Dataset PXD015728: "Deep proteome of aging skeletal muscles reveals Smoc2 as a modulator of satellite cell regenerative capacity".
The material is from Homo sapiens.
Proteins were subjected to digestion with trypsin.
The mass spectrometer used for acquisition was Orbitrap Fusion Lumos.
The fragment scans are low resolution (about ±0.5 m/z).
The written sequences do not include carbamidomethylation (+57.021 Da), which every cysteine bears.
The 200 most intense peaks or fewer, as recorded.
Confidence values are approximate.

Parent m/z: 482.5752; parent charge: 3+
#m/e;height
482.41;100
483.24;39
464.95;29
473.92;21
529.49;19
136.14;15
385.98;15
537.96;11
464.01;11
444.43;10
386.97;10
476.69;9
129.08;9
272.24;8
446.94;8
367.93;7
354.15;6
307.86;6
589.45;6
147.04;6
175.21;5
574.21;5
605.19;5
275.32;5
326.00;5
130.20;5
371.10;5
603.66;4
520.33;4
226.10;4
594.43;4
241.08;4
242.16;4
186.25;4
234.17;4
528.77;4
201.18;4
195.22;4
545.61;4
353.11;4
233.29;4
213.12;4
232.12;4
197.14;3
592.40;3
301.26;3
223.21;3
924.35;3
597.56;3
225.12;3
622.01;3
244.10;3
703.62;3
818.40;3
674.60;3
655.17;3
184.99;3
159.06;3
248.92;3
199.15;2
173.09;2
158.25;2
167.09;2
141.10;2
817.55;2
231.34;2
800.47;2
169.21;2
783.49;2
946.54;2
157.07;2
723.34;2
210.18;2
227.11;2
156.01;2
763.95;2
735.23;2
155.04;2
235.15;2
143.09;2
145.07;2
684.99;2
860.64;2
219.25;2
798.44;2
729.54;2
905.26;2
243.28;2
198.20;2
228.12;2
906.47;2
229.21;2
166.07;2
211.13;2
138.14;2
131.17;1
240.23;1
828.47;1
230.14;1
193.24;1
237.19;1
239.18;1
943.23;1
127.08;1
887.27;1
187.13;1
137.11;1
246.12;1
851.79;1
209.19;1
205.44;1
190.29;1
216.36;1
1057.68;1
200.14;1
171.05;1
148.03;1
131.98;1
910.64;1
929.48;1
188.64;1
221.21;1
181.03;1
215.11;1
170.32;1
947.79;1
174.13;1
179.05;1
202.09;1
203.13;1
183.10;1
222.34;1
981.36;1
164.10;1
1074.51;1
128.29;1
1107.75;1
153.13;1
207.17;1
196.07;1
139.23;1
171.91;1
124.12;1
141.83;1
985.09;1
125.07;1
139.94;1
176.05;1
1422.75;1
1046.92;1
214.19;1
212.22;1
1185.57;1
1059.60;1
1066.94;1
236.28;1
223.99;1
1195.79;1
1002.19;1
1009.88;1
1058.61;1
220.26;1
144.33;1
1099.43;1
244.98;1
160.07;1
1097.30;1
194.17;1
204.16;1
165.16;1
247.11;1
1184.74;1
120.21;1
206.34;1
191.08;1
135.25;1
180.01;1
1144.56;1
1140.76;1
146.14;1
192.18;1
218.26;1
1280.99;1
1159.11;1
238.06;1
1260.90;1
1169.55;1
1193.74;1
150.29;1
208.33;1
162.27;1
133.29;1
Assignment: EEIQENEEAVKK, 0.99
Modified residues: none
Chemical formula: C60H100N16O25
Theoretical neutral mass: 1444.7046 Da
Precursor error: -0.5 ppm
Share of listed intensity explained: 14%
Bond coverage: 7 of 11
Protein: Telomeric repeat-binding factor 2-interacting protein 1 (TERF2IP, Q9NYB0)
Position in protein: 241-252
Neutral mass: 1444.704 Da
Order not shown by the fragments: E5-E7, A9-V10
Fragment ions:
- 147.04: y1 +K
- 275.32: y2 +K
- 223.21: y4(2+) +AV
- 574.21: y5 +E
- 946.54: y8 +ENE
- 473.92: y8(2+)
- 1074.51: y9 +Q
- 537.96: y9(2+)
- 594.43: y10(2+) +I
- 129.08: y1-18
- 241.08: b2-18
- 354.15: b3-18
- 476.69: prec-18(3+)